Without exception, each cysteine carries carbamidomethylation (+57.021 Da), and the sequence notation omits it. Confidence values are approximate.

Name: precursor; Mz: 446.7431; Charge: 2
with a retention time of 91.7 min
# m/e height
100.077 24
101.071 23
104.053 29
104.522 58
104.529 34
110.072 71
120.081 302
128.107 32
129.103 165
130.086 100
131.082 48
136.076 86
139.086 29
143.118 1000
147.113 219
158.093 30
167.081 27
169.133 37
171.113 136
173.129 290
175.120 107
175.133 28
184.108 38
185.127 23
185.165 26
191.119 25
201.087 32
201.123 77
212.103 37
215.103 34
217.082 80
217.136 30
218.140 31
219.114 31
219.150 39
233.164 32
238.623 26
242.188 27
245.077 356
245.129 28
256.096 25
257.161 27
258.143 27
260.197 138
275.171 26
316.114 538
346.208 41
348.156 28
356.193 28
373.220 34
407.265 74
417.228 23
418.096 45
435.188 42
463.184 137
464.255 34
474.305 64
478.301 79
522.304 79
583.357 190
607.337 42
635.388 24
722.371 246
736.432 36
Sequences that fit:
1. AVDEAFIK [0.99]
Mods: none
Monoisotopic mass: 891.4702 Da
Intensity explained: 65%
Cleavages seen: 6 of 7
Protein: Sulfate-binding protein (sbp, A0ABR4R9Y7)
Residues: 56-63
Stretches of unproven order: A1-V2
Marked peaks: immonium F (120.081); y1-H2O (129.103); y1-NH3 (130.086); a2 (143.118); y1 (147.113); b2 (171.113); AF-CO internal (191.119); EA internal (201.087); VD internal (215.103); DE-CO internal (217.082); AF internal (219.114); y2-H2O (242.188); DE internal (245.077); a3 (258.143); y2 (260.197); DEA internal (316.114); EAF internal (348.156); y3 (407.265); DEAF internal (463.184); y4 (478.301); y5 (607.337); y6 (722.371)

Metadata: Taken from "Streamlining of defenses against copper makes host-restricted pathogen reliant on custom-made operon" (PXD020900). The sample was prepared from Bordetella bronchiseptica. Proteins were subjected to digestion with trypsin. MS used: Q Exactive.